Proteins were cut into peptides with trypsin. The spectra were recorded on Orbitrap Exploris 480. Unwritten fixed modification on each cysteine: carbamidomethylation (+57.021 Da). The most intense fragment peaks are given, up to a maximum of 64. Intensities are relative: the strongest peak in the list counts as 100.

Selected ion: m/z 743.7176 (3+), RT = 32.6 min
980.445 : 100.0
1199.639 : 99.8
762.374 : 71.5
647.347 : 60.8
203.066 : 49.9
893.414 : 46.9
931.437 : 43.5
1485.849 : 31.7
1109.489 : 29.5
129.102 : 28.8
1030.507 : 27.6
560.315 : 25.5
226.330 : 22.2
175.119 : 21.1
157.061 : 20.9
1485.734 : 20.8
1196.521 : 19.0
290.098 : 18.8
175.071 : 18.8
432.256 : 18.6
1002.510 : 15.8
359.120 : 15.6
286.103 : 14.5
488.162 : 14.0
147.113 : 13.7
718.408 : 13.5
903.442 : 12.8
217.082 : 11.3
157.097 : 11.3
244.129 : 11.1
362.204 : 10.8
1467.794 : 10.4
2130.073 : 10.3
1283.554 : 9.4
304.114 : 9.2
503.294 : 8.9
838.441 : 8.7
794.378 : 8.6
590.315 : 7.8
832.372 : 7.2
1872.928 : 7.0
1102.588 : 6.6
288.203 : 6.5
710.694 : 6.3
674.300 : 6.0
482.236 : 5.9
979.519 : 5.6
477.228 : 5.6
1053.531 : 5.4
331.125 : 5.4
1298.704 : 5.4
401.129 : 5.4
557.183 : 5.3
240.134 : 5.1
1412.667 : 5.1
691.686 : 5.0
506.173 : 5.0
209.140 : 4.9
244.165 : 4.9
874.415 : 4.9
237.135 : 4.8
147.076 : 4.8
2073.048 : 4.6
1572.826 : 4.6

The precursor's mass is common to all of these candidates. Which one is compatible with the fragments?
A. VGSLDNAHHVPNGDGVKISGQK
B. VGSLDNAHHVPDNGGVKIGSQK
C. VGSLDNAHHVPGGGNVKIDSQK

Result: C, VGSLDNAHHVPGGGNVKIDSQK. Number of matched b and y ions: 13 for A, 14 for B and 18 for C.

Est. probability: 0.99
Explained peaks:
a2	129.102
y1	147.113
b2	157.097
b3	244.129
int(DSQ)	331.125
y3	362.204
y4	477.228
int(PGGGNV)	482.236
y5	590.315
y20^3+	691.686
y21^3+	710.694
y6	718.408
b8	794.378
a9	903.442
b9	931.437
a10	1002.510
b10	1030.507
y11	1102.588
y12	1199.639
y13	1298.704
b15	1412.667
y15	1572.826
y18	1872.928
y20	2073.048
y21	2130.073